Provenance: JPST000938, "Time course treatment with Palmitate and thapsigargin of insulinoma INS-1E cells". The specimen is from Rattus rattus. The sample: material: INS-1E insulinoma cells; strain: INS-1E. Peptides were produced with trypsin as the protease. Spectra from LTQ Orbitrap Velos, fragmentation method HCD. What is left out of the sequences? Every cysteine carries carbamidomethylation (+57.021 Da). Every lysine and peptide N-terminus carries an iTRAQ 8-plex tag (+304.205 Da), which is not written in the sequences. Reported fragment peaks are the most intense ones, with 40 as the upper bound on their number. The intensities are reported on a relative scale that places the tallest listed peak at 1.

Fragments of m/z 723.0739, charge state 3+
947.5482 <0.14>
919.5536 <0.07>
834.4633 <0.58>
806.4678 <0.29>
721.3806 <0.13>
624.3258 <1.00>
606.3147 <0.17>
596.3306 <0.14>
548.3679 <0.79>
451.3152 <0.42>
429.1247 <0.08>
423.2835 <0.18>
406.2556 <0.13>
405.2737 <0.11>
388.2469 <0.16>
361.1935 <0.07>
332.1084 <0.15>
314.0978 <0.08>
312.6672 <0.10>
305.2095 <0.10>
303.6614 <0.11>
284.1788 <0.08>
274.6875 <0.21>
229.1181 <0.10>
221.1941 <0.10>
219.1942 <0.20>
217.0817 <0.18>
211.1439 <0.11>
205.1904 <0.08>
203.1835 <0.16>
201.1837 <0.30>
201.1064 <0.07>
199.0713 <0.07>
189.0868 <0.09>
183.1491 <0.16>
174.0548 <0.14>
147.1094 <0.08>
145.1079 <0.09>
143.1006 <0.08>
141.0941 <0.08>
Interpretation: TW[+31.9898]PLILDTDDLPK
Confidence in the match: very likely
Calculated mass: 2166.2034 Da
Error: -1.6 ppm
Protein: Disco-interacting protein 2 homolog C (Dip2c, D3ZZB0)
Protein positions: 1167-1179
Neutral mass: 2166.200 Da
What each peak is: 624.3258 = b2; 548.3679 = y2; 834.4633 = b4; 451.3152 = y1; 806.4678 = a4; 274.6875 = y2++; 217.0817 = DT internal; 606.3147 = b2-H2O; 183.1491 = PL-CO internal; 332.1084 = DTD internal; 947.5482 = b5; 596.3306 = a2; 406.2556 = b1; 721.3806 = b3; 211.1439 = PL internal; 229.1181 = LD internal; 305.2095 = intact tag; 189.0868 = DT-CO internal; 314.0978 = DTD-H2O internal; 919.5536 = a5; 199.0713 = DT-H2O internal